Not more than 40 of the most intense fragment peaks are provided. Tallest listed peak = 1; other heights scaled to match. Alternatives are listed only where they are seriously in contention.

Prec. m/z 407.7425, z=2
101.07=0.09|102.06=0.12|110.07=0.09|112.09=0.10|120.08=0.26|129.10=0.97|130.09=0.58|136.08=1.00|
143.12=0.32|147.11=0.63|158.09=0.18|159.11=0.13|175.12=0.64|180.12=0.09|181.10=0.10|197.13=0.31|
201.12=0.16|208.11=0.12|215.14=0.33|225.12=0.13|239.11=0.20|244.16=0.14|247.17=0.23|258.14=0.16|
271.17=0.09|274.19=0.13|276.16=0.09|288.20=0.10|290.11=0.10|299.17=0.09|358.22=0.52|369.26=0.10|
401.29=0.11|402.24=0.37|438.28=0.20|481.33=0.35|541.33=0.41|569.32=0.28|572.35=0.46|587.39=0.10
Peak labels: {"Q immonium": 101.07, "a1": 102.06, "R-NH3 immonium": 112.09, "y1-NH3": 158.09, "y1": 175.12, "a2": 215.14, "b2-H2O": 225.12, "y2": 274.19, "int. GIQ": 299.17, "y3": 402.24, "y5": 572.35}
Ranked matches:
1) ELGIQVR [95%]
PTMs: none
Formula: C35H63N11O11
Intensity explained: 25%
Bonds covered: 4 of 6
Source protein: Diphthine methyl ester synthase (dph-5, Q7S949)
Neutral mass: 813.470 Da
Residues the ladder does not order: E1-L2, G3-I4

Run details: This sample is of Neurospora crassa origin. Proteolysis was carried out with trypsin. Instrument: Q Exactive.